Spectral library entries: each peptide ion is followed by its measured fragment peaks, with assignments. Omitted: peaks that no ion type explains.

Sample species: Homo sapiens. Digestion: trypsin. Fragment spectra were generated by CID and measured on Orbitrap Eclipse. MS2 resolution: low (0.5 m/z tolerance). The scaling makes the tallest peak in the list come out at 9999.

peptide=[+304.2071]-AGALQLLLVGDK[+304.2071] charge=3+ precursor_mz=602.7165
	451.30 ... 1424 = y1
	452.33 ... 258 = y1 isotope
	486.16 ... 3408 = b7++
	542.90 ... 8202 = b8++
	548.30 ... 350 = y2-H2O
	566.33 ... 2541 = y2
	567.29 ... 480 = y2 isotope
	592.48 ... 9999 = b9++
	617.30 ... 518 = b4
	618.21 ... 157 = b4 isotope
	621.04 ... 3232 = b10++
	623.34 ... 5312 = y3
	624.34 ... 849 = y3 isotope
	722.43 ... 1316 = y4
	723.46 ... 222 = y4 isotope
	835.47 ... 240 = y5
	971.60 ... 231 = b7
Conf.: 0.99

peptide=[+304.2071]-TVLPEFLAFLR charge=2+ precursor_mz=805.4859
	406.26 ... 2165 = b1
	505.35 ... 3490 = b2
	618.41 ... 8688 = b3
	619.37 ... 1554 = y5
	766.48 ... 5125 = y6
	796.57 ... 3011 = precursor-H2O++
	844.45 ... 3750 = b5
	992.55 ... 9999 = y8
	993.58 ... 2939 = y8 isotope
	1105.63 ... 4844 = y9
	1106.63 ... 1693 = y9 isotope
	1175.71 ... 1730 = b8
	1204.68 ... 5061 = y10
	1205.75 ... 1813 = y10 isotope
Conf.: 0.99

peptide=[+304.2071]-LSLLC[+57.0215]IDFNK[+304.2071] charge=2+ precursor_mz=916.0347
	418.34 ... 3051 = b1
	451.32 ... 3669 = y1
	505.35 ... 2220 = b2
	618.43 ... 4002 = b3
	712.45 ... 9999 = y3
	731.53 ... 6468 = b4
	732.58 ... 2562 = b4 isotope
	827.48 ... 5897 = y4
	828.54 ... 2384 = y4 isotope
	891.64 ... 6941 = b5
	940.54 ... 3049 = y5
	1004.71 ... 4560 = b6
	1100.59 ... 5071 = y6
	1119.69 ... 9678 = b7
	1120.65 ... 6196 = b7 isotope
	1213.75 ... 3194 = y7
	1214.73 ... 2823 = y7 isotope
	1413.86 ... 4462 = y9
	1414.80 ... 4140 = y9 isotope
Conf.: 0.99